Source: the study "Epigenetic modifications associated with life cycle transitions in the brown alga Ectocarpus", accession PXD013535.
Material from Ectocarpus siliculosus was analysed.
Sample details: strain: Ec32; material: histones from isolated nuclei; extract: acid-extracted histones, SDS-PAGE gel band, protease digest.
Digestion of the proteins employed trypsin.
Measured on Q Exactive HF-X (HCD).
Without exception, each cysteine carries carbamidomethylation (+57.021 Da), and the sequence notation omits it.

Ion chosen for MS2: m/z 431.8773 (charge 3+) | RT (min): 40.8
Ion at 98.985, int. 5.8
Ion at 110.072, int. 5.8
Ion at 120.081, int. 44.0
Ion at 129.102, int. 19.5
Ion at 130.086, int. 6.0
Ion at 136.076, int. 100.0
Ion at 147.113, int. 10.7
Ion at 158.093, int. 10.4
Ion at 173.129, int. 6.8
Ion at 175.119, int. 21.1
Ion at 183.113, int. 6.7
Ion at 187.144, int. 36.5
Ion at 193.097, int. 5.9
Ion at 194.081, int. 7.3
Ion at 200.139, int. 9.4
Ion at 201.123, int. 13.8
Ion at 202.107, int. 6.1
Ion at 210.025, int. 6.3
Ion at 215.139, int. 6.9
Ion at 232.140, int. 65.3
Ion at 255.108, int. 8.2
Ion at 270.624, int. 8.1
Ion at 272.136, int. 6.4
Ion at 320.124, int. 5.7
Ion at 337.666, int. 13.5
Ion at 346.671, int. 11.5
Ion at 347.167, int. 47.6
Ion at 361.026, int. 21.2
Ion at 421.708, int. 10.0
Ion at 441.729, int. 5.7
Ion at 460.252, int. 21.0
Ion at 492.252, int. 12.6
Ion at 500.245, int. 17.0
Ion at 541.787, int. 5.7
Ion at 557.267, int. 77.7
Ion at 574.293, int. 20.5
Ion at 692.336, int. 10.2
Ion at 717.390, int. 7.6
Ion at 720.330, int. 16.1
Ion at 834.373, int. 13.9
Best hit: DRLDGYNLDGR
Chance of being right: 99%
Mods: none | Formula: C53H84N18O20 | Precursor error: -0.7 ppm | Bond coverage: 8 of 10 | Protein match: RRM domain-containing protein (Esi_0212_0057, D7FRC3) | Order taken from the database: D1-R2, L3-D4
Peak annotations:
imm(Y): 136.076
b5: 557.267
y2: 232.140
y3: 347.167
y1: 175.119
y4: 460.252
y5: 574.293
b4: 500.245
b6: 720.330
b7: 834.373
y1-NH3: 158.093
a6: 692.336
b2-NH3: 255.108
b5-NH3 2+: 270.624
b2: 272.136